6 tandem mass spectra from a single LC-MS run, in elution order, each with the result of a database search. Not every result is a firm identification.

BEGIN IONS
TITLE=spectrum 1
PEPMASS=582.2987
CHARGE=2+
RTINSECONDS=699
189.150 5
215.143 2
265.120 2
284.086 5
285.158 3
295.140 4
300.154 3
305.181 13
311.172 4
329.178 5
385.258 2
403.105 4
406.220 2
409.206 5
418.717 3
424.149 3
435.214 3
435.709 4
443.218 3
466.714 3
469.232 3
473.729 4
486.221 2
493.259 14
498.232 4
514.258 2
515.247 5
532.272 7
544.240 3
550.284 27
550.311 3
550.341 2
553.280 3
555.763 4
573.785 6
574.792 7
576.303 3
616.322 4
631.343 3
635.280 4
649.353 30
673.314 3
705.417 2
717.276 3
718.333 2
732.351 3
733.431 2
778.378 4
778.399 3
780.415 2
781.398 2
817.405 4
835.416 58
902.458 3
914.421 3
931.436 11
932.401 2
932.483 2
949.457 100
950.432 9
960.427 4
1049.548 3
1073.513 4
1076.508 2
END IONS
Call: TINGEVGSTGTK (prob. 99%)
Mods: none; Chemical formula: C47H82N14O20; Precursor mass error: -0.1 ppm; Precursor neutral mass: 1162.583 Da
Peak annotations:
b2 215.14
internal ING 285.16
y3 305.18
b3-H2O 311.17
b3 329.18
y9-H2O++ 409.21
y10-NH3++ 466.71
y5 493.26
b5 515.25
y6-H2O 532.27
y6 550.28
precursor-NH3++ 573.79
y7-H2O 631.34
y7 649.35
y8 778.40
y9-H2O 817.41
y9 835.42
y10-H2O 931.44
y10 949.46

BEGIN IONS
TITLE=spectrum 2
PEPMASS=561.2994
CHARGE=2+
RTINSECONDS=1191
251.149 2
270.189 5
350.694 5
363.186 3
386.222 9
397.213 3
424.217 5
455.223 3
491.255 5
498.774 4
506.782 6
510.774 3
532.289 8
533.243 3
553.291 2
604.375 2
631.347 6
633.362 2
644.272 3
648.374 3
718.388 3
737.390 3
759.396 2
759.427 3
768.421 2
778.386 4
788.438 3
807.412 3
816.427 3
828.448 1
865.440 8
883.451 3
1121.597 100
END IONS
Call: RIN(+0.98)FVQSEK (prob. 98%)
Mods: deamidation on N3; Chemical formula: C49H80N14O16; Precursor mass error: -3.1 ppm; Precursor neutral mass: 1120.584 Da
Peak annotations:
b2 270.19
y3 363.19
y4 491.26
b4 532.29
b5 631.35
y6 737.39
b6 759.43
b7-H2O 828.45
precursor 1121.60

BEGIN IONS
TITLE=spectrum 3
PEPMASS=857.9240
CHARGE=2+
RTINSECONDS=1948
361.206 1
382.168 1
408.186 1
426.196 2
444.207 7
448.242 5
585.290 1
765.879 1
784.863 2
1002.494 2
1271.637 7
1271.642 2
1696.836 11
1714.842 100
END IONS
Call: SPTGTPTAFGNVHSVDK (prob. 90%)
Mods: none; Chemical formula: C74H115N21O26; Precursor mass error: +0.7 ppm; Precursor neutral mass: 1713.833 Da
Peak annotations:
y3 361.21
b5-H2O 426.20
b5 444.21
y4 448.24
y5 585.29
y15++ 765.88
b16++ 784.86
y9 1002.49
y12 1271.64
precursor 1714.84

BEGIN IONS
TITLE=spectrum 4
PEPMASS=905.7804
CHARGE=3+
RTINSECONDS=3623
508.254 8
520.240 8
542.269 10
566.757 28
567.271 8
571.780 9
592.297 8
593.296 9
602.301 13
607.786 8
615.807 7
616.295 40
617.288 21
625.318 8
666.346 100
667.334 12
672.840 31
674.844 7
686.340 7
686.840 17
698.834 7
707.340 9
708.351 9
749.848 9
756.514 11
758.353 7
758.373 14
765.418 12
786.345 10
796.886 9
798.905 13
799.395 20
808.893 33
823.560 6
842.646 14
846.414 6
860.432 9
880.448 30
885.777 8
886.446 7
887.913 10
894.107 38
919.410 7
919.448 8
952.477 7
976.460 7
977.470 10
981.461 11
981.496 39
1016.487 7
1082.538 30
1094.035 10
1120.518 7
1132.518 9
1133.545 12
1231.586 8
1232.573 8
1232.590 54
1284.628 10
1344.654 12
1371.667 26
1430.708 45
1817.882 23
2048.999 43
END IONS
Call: N(+0.98)TITKTDADGNVISTTTTDVPTSFSK (prob. 75%)
Precursor neutral mass: 2714.319 Da
Peak annotations:
internal PTSFS 520.24
b11++ 566.76
y11++ 592.30
b12-NH3++ 607.79
b12++ 616.30
y6 666.35
b13++ 672.84
y13++ 686.34
b14-H2O++ 707.34
b7-NH3 758.35
y7 765.42
b16-NH3++ 808.89
b8 846.41
y8 880.45
y9 981.50
b20-H2O++ 1016.49
y10 1082.54
b11 1132.52
b12 1231.59
b24-H2O++ 1232.59
y12 1284.63
b13 1344.65
y13 1371.67
b18-H2O 1817.88

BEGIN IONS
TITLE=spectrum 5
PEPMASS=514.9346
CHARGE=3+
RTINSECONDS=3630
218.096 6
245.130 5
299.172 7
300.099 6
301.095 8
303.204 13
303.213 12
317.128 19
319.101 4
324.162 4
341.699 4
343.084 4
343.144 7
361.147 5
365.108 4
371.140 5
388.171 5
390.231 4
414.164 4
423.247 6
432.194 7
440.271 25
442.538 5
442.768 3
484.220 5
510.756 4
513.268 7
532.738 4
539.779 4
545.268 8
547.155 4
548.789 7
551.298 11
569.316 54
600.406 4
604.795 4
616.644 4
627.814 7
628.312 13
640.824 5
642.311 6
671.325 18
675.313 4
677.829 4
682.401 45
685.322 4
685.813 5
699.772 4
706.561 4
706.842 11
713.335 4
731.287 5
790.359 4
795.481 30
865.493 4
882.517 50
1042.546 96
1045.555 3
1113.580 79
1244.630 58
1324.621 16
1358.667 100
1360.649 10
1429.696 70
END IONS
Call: LANMAC(+57.02)SLIEHKR (prob. 99%)
Mods: carbamidomethylation on C6; Chemical formula: C64H111N21O19S2; Precursor mass error: +0.9 ppm; Precursor neutral mass: 1541.782 Da
Peak annotations:
b3 299.17
y2 303.21
internal ANM 317.13
y5++ 341.70
y3-NH3 423.25
internal AC(+57.02)SL 432.19
y3 440.27
b5-NH3 484.22
y8-NH3++ 513.27
y9-NH3++ 548.79
y4-H2O 551.30
y4 569.32
y11-NH3++ 671.33
y5 682.40
y12-NH3++ 706.84
b7-NH3 731.29
y6 795.48
y7-NH3 865.49
y7 882.52
y8 1042.55
y9 1113.58
y10 1244.63
y11 1358.67
y12 1429.70

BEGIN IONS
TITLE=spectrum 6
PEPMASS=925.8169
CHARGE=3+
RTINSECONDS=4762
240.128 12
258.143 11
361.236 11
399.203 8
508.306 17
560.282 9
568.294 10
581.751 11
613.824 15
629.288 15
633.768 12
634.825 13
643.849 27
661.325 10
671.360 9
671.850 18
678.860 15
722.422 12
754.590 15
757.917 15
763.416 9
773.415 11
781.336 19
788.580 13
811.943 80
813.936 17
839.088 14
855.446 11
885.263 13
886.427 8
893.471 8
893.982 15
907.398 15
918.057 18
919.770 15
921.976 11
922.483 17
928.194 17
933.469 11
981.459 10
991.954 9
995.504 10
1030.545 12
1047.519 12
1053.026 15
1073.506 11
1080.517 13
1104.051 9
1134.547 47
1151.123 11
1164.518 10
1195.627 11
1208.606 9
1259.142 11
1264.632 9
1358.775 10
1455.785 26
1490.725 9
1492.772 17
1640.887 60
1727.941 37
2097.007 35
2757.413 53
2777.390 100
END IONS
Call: EKESELKVN(+0.98)QVGLSVSGGFDYFITK (prob. 50%); EKESELKVNQ(+0.98)VGLSVSGGFDYFITK (prob. 35%)
The peaks do not settle the modification site.
Precursor neutral mass: 2774.429 Da
Peak annotations (top candidate):
b2 258.14
y4 508.31
b11-NH3++ 634.83
b12++ 671.85
b17++ 893.47
b18++ 921.98
b18++ iso1 922.48
y7 933.47
b19++ 995.50
y19++ 1030.55
y9 1047.52
b20++ 1053.03
y10 1134.55
b23++ 1264.63
b13 1455.79
y14 1490.73

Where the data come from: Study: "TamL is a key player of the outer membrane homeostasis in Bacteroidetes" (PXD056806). The sample is from Flavobacterium johnsoniae. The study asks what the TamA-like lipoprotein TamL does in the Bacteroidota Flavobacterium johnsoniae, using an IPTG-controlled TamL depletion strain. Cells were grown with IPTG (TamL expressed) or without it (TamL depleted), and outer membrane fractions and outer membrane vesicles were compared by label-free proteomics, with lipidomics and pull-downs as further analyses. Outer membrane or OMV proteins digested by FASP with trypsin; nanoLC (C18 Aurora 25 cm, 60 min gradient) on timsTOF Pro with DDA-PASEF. The proteins were cleaved with trypsin. The instrument was timsTOF Pro.